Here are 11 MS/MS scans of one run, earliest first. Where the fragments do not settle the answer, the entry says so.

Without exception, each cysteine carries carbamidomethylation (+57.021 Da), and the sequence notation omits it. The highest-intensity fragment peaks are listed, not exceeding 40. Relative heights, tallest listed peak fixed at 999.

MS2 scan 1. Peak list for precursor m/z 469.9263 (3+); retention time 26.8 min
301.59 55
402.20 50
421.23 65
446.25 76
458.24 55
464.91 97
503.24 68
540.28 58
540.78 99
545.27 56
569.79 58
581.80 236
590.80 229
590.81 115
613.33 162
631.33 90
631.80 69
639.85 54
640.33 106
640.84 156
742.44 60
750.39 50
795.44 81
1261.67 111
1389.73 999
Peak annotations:
y5 613.33
y6 750.39
y9(2+) 540.28
y10(2+) 590.80
y11(2+) 640.33
b7 795.44
b11 1261.67
b11(2+) 631.33
y10-18(2+) 581.80
b8-17(2+) 446.25
internal DHLH 503.24
Leading candidate: KVTTIDHLHTDK
ID confidence: 0.95
Precursor error: +3.8 ppm | Explained intensity: 39% | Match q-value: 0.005

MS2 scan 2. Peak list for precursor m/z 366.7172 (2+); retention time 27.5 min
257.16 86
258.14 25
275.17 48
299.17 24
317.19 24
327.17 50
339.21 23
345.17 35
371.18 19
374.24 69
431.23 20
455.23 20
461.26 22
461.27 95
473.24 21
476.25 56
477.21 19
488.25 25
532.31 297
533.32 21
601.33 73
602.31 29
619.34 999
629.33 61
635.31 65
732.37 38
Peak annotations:
y2 275.17
y3 374.24
y4 461.27
y5 532.31
y6 619.34
y2-17 258.14
y6-18 601.33
y6-17 602.31
internal SASV 345.17
Leading candidate: LSASVQK
ID confidence: 0.95
Precursor error: +2.9 ppm | Explained intensity: 74% | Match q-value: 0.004

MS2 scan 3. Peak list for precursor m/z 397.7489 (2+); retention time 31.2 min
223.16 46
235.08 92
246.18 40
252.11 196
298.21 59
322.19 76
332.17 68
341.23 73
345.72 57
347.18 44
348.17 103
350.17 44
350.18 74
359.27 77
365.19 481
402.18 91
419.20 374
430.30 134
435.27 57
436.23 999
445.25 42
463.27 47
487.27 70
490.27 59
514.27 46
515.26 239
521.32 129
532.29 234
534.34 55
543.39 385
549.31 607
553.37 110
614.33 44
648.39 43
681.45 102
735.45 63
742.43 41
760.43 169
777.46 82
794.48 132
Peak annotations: none
Leading candidate: no peptide assigned

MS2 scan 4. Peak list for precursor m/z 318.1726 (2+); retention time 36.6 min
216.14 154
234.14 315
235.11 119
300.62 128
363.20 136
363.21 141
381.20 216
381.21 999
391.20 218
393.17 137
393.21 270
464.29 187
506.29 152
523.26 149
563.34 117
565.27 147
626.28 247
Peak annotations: none
Leading candidate: no peptide assigned

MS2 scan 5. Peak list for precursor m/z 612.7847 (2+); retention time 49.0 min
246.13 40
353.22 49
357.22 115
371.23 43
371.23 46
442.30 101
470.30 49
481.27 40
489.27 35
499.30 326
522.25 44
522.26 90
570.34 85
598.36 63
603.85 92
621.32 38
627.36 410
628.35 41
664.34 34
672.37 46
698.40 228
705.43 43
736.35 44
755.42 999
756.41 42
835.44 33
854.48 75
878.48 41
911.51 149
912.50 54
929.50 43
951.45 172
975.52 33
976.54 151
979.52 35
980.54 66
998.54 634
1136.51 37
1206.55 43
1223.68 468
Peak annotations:
y4 522.26
y5 621.32
y6 736.35
y9 951.45
a2 246.13
Leading candidate: SWGGTDVPDYK
ID confidence: 0.80
Could also be: something else (0.20)

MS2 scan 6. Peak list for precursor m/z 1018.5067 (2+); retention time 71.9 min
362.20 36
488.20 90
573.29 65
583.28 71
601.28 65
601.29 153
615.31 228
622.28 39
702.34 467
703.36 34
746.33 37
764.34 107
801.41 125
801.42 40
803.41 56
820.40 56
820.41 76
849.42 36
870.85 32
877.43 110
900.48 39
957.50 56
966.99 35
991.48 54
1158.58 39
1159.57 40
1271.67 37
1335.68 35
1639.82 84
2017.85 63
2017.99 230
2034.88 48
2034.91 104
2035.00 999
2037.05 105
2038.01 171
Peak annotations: none
Leading candidate: unknown
Several fragments fit a peptide of similar m/z: AATDEIYINSGVVSPDEVR (2+), giving b5 488.20, y5 615.31, y6 702.34, b7 764.34, y7 801.41, b8 877.43, y8 900.48, y9 957.50, y11 1158.58

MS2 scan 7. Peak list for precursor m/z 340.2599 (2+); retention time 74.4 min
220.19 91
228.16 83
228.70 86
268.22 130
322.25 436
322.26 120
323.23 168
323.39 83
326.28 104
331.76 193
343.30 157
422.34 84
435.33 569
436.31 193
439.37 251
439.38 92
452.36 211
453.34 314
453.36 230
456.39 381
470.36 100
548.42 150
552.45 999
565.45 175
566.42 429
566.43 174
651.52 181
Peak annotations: none
Leading candidate: no reliable match

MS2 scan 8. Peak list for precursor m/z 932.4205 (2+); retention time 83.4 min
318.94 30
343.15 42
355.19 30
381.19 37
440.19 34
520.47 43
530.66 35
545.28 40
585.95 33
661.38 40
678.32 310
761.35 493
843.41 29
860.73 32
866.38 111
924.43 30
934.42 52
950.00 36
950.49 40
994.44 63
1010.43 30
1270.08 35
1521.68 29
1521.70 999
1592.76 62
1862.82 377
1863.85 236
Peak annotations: none
Leading candidate: unidentified

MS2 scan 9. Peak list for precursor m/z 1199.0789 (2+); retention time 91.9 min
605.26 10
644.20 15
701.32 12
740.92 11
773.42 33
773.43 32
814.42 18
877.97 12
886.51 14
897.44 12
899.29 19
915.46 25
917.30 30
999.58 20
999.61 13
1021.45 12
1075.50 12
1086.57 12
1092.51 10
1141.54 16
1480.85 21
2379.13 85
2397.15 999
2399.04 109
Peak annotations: none
Leading candidate: no peptide assigned

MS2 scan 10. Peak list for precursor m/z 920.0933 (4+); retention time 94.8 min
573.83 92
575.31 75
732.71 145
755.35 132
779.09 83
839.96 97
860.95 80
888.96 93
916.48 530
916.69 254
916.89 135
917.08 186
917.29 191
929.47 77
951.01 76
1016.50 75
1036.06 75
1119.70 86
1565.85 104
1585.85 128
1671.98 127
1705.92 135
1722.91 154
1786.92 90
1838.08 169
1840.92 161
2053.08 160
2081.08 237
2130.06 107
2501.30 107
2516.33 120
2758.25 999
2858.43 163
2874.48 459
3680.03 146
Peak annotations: none
Leading candidate: unassigned

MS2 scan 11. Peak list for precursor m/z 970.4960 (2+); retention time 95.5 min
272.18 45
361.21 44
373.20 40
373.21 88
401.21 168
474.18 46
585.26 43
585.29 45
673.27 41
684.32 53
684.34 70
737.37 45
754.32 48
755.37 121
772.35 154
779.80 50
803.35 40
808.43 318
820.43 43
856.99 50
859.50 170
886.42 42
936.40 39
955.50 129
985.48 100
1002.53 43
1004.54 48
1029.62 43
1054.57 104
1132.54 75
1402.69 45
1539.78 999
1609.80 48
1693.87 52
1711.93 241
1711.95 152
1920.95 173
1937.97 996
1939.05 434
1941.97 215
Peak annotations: none
Leading candidate: no reliable match

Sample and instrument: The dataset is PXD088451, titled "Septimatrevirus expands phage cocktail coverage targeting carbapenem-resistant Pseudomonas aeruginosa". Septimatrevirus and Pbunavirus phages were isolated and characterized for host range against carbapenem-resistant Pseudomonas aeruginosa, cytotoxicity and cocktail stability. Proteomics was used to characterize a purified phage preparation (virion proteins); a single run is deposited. The digest was prepared with trypsin. The experiment used timsTOF HT as its mass spectrometer.